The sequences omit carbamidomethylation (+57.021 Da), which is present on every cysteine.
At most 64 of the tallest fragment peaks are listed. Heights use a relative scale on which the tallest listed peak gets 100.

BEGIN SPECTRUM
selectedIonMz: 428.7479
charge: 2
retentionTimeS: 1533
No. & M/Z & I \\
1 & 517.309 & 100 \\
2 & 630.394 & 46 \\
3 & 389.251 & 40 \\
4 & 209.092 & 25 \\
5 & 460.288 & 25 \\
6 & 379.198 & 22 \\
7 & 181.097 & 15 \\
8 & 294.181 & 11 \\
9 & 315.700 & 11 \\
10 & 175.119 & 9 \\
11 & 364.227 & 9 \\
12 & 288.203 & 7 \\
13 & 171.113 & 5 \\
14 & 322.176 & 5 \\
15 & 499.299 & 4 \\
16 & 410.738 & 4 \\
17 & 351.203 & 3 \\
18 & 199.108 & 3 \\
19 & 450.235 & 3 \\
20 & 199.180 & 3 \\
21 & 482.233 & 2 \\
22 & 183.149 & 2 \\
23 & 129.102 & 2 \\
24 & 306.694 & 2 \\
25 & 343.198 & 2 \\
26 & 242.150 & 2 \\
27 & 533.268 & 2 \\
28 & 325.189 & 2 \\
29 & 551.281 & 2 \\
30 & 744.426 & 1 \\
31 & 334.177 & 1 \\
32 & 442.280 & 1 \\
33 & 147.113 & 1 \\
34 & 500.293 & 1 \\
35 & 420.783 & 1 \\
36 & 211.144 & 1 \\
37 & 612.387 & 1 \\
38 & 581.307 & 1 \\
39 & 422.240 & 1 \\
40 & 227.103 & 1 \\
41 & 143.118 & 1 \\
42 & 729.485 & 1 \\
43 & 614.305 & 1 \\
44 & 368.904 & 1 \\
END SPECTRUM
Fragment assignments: y1 +R (175.119) | y2 +I (288.203) | y3 +T (389.251) | y4 +A (460.288) | y5 +G (517.309) | y6 +L (630.394) | y6(2+) (315.700) | y7(2+) +P (364.227) | b2 +EP (227.103) | y4-H2O (442.280) | y5-H2O (499.299) | y6-H2O (612.387) | y6-H2O(2+) (306.694) | b2-H2O (209.092) | b3-H2O (322.176) | b4-H2O (379.198) | b5-H2O (450.235) | b6-H2O (551.281) | a2 (199.108) | internal LG-CO (143.118) | internal LG (171.113) | internal PL-CO (183.149) | internal PL (211.144) | internal LGA (242.150) | internal LGAT (343.198)
Putative peptide: EPLGATIR [0.99]
Formula: C37H65N11O12; Theoretical neutral mass: 855.4814 Da; Backbone bonds with an ion: 7 of 7; Precursor neutral mass: 855.481 Da

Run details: Experimental condition: run type: standard. The fragmentation method was HCD. No biological sample was used; the peptides were synthesised.